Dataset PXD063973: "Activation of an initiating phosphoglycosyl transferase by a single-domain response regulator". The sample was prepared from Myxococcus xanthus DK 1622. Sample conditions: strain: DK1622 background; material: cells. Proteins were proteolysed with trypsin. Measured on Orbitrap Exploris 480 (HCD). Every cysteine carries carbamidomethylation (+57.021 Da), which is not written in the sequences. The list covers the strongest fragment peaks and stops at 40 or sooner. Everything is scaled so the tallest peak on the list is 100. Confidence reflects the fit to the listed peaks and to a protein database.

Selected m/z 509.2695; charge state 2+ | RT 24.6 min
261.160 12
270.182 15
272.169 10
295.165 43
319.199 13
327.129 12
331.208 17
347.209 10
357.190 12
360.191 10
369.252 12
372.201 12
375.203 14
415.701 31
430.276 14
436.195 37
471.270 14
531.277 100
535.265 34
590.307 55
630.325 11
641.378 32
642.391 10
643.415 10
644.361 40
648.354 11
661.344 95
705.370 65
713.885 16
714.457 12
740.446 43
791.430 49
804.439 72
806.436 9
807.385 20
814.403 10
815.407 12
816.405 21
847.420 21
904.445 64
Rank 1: LGWACVGVR, 99%
Mods: only the fixed ones | Error: +1.8 ppm | Matched intensity: 28% | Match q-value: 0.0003 | From protein: Aromatic amino acid hydroxylase, biopterin-dependent (MXAN_5127, Q1D242) | Position in protein: 83-91 | Taxon: Myxococcus xanthus | Precursor neutral mass: 1016.524 Da | Residues the ladder does not order: G7-R9
Peak annotations:
y(3) 331.208
b(3) 357.190
y(7)-NH3 2+ 415.701
y(4) 430.276
y(5) 590.307
y(6) 661.344
y(7) 847.420
y(8) 904.445
Another precursor seems to contribute: LVVGLVGM[Oxidation]GR [z=2] - b(4) 369.252, y(4) 436.195, y(5) 535.265, y(7) 705.370, y(8) 804.439